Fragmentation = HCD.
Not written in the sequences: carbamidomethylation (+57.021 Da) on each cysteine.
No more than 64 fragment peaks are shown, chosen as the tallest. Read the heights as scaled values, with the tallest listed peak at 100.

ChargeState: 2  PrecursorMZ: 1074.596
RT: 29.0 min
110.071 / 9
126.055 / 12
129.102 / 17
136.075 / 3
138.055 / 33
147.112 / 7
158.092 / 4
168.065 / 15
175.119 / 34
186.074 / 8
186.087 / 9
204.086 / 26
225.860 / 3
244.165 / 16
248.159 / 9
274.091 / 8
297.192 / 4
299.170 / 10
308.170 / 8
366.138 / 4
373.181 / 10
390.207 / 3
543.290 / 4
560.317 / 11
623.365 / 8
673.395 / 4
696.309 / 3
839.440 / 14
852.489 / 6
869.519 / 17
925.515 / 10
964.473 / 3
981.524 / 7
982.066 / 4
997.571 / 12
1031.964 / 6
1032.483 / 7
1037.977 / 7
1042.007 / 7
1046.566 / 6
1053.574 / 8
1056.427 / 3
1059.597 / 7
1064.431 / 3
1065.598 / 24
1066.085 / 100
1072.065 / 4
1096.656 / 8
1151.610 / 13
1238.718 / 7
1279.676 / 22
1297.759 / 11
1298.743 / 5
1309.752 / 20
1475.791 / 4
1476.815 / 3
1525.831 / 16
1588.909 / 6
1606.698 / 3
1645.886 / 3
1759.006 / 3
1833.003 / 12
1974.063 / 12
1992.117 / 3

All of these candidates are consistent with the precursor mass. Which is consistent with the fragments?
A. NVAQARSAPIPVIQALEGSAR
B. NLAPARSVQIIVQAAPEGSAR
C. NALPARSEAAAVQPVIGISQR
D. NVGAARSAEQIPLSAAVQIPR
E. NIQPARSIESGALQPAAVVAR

Option C. Matched b and y ion counts: 4 for A, 8 for B, 24 for C, 2 for D and 2 for E.

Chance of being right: 99%
Matched peaks: 175.119 -> y1 +R | 390.207 -> y3 +SQ | 560.317 -> y5 +GI | 673.395 -> y6 +I | 869.519 -> y8 +PV | 997.571 -> y9 +Q | 1096.656 -> y10 +V | 1238.718 -> y12 +AA | 1309.752 -> y13 +A | 1525.831 -> y15 +SE | 925.515 -> y18^2+ +PAR | 982.066 -> y19^2+ +L | 186.087 -> b2 +NA | 299.170 -> b3 +L | 623.365 -> b6 +PAR | 839.440 -> b8 +SE | 981.524 -> b10 +AA | 1151.610 -> b12 +AV | 1279.676 -> b13 +Q | 1475.791 -> b15 +PV | 1588.909 -> b16 +I | 1645.886 -> b17 +G | 1759.006 -> b18 +I | 1974.063 -> b20 +SQ | 373.181 -> y3-NH3 | 543.290 -> y5-NH3 | 852.489 -> y8-NH3 | 1833.003 -> y18-NH3 | 964.473 -> b10-NH3 | 158.092 -> a2 | 1065.598 -> p-H2O^2+ | 1066.085 -> p-NH3^2+